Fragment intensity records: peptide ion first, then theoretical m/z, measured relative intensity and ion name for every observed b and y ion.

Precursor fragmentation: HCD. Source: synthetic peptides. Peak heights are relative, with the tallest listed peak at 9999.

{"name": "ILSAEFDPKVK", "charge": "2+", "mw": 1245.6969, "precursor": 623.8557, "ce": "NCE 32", "ions": [[471.329,9999,"y4"],[1020.536,9750,"y9"],[227.175,4060,"b2"],[733.424,2208,"y6"],[862.467,1905,"y7"],[933.504,1828,"y8"],[510.772,1058,"y9++"],[1133.620,995,"y10"],[314.207,861,"b3"],[246.181,801,"y2"],[586.356,787,"y5"],[567.314,687,"y10++"],[147.113,615,"y1"],[467.256,511,"y8++"],[431.737,237,"y7++"],[374.276,199,"y3"],[776.383,198,"b7"],[514.287,178,"b5"],[385.245,127,"b4"],[1100.599,96,"b10"],[661.356,41,"b6"]]}

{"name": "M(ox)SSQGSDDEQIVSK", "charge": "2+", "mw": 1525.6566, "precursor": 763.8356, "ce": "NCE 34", "ions": [[235.075,9999,"b2"],[234.145,9525,"y2"],[1077.506,8388,"y10"],[333.213,5810,"y3"],[446.297,2761,"y4"],[147.113,2754,"y1"],[1020.484,2739,"y9"],[1292.596,2181,"y12"],[703.398,1963,"y6"],[933.452,1783,"y8"],[322.107,1636,"b3"],[818.425,1472,"y7"],[574.356,1413,"y5"],[1205.564,1061,"y11"],[1379.629,902,"y13"],[450.165,633,"b4"]]}

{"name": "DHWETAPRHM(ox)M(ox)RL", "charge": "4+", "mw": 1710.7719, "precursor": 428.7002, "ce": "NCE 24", "ions": [[486.747,9999,"y7++"],[253.093,1599,"b2"],[522.266,1262,"y8++"],[669.263,1230,"b5"],[572.789,1192,"y9++"],[568.215,1127,"b4"],[324.834,1107,"y7+++"],[382.195,635,"y9+++"],[439.172,439,"b3"],[335.135,436,"b5++"],[565.760,368,"b9++"],[291.641,361,"y4++"],[348.513,249,"y8+++"],[377.509,244,"b9+++"],[637.311,220,"y10++"],[370.654,150,"b6++"],[426.521,141,"b10+++"],[284.611,125,"b4++"],[438.221,115,"y6++"],[582.274,112,"y4"],[132.102,102,"y1"],[435.238,80,"y3"],[497.230,76,"b8++"],[740.300,76,"b6"],[527.566,47,"b12+++"],[360.170,41,"y5++"],[288.203,33,"y2"]]}

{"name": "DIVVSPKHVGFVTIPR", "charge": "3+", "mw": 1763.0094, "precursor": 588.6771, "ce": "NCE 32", "ions": [[229.118,9999,"b2"],[669.388,9086,"y12++"],[768.456,7958,"y14++"],[789.462,7846,"y7"],[718.922,6659,"y13++"],[625.872,5927,"y11++"],[328.187,3857,"b3"],[486.303,3752,"y4"],[513.298,3691,"y9++"],[1025.589,3027,"y9"],[888.530,2949,"y8"],[585.372,2291,"y5"],[272.172,2080,"y2"],[175.119,1885,"y1"],[577.346,1445,"y10++"],[732.440,1444,"y6"],[427.255,760,"b4"],[385.256,535,"y3"],[876.494,453,"b8"],[516.795,400,"b10++"],[438.751,299,"b8++"],[1153.684,287,"y10"],[1250.737,272,"y11"]]}